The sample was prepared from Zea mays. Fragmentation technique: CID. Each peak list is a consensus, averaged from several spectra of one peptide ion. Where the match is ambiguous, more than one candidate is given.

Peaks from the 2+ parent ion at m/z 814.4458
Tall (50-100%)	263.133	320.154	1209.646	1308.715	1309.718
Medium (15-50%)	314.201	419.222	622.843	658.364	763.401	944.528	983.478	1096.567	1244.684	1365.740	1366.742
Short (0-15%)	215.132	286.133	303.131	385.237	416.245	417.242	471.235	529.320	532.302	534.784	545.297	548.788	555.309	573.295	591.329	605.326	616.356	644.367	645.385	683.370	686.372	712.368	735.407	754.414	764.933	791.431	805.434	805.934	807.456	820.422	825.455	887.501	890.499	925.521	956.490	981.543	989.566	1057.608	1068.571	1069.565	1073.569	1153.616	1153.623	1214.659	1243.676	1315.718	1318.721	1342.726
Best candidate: GVEVGLAHGYLLVGPF
Conf.: 0.99
Modified residues: none
Chemical formula: C78H118N18O20
Calculated mass: 1626.8770 Da
Bonds covered: 10 of 15
Peaks accounted for:
320.15	y3
263.13	y2
1309.72	b13 M+1
1308.72	b13
1209.65	b12
1096.57	b11
419.22	y4
1366.74	b14 M+1
983.48	b10
1365.74	b14
763.40	b8
532.30	y5
820.42	b9
1243.68	y12
605.33	b12++
805.93	precursor-NH3++
735.41	a8
645.39	y6
805.43	precursor-H2O++
555.31	b6
683.37	b14++
1342.73	y13
1069.57	a11 M+1
548.79	b11++
1068.57	a11
286.13	b3
471.24	int(HGYL)
1073.57	y10